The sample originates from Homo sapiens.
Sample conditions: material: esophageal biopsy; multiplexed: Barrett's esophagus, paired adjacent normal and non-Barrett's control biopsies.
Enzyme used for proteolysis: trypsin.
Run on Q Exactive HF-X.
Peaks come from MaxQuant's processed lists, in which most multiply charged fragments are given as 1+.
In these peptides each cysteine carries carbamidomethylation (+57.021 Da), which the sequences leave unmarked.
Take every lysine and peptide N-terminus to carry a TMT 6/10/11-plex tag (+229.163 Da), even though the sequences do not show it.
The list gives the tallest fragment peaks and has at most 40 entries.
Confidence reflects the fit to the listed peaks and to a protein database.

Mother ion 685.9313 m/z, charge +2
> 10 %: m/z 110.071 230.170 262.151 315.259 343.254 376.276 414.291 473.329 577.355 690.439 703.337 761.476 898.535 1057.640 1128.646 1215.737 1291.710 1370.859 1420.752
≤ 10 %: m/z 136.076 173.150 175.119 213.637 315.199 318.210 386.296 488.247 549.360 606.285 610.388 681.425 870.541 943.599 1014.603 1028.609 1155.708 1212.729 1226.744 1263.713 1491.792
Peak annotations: y1 (376.276); y2 (473.329); y3 (610.388); y4 (681.425); y7 (1028.609); b1 (343.254); b2 (414.291); b3 (577.355); b4 (690.439); b5 (761.476); b6 (898.535); a1 (315.259); a2 (386.296); a3 (549.360); a6 (870.541); precursor (1370.859); Imm-H (110.071); Imm-Y (136.076); whole tag (230.170)
Top hit: LAYIAHPK (99%)
PTMs: only the fixed ones
Formula: C60[13C]8H109N13[15N]2O14
Theoretical neutral mass: 1369.8488 Da
Mass error: -0.5 ppm
Taxon: Homo sapiens
Measured neutral mass: 1369.848 Da
Stretches of unproven order: none